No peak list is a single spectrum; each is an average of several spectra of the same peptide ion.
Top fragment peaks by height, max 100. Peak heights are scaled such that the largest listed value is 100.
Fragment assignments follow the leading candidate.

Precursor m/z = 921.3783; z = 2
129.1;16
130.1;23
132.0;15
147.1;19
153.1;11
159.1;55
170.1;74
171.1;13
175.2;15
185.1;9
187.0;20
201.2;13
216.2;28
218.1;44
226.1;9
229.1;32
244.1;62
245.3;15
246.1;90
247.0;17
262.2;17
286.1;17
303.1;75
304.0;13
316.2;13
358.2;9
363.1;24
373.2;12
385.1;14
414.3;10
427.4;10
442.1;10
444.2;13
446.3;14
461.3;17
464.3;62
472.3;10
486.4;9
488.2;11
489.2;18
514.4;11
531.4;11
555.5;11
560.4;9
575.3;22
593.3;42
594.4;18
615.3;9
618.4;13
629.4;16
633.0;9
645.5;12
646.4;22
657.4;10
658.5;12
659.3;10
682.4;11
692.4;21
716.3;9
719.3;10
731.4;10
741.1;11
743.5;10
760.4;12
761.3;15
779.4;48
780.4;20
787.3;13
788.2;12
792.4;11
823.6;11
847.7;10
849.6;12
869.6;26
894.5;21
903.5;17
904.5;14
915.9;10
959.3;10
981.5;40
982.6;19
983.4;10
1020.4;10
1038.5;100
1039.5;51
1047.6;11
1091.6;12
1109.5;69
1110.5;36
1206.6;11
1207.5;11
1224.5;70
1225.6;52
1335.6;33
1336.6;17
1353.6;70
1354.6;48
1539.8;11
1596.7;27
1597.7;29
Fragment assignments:
y1 +K: 147.1
y2 +D: 262.2
y3 +T: 363.1
y4 +T: 464.3
y5 +E: 593.3
y6 +V: 692.4
y7 +S: 779.4
y8 +D: 894.5
y9 +S: 981.5
y10 +G: 1038.5
y11 +A: 1109.5
y11++: 555.5
y12 +D: 1224.5
y13 +E: 1353.6
y14 +W: 1539.8
y15 +G: 1596.7
b2 +NM: 246.1
b3 +G: 303.1
b4 +W: 489.2
b5 +E: 618.4
y1-H2O: 129.1
y1-NH3: 130.1
y5-H2O: 575.3
y10-H2O: 1020.4
y12-H2O: 1206.6
y12-NH3: 1207.5
b2-NH3: 229.1
b3-NH3: 286.1
b4-NH3: 472.3
b6-NH3: 716.3
b7-NH3: 787.3
a2: 218.1
a4: 461.3
W immonium: 159.1
y5 isotope: 594.4
y7 isotope: 780.4
y9 isotope: 982.6
y10 isotope: 1039.5
y11 isotope: 1110.5
y12 isotope: 1225.6
y13 isotope: 1354.6
y15 isotope: 1597.7
Sequence: NMGWEDAGSDSVETTDK
Probability: 99%
Elemental formula: C74H112N20O33S | Calculated monoisotopic mass: 1840.7421 Da | Explained intensity: 62% | Backbone bonds with an ion: 15 of 16 | Order not fixed by the main ion series: N1-M2

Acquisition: organism=Zea mays. The fragmentation method was HCD. Fragment m/z values are accurate only to about 0.5.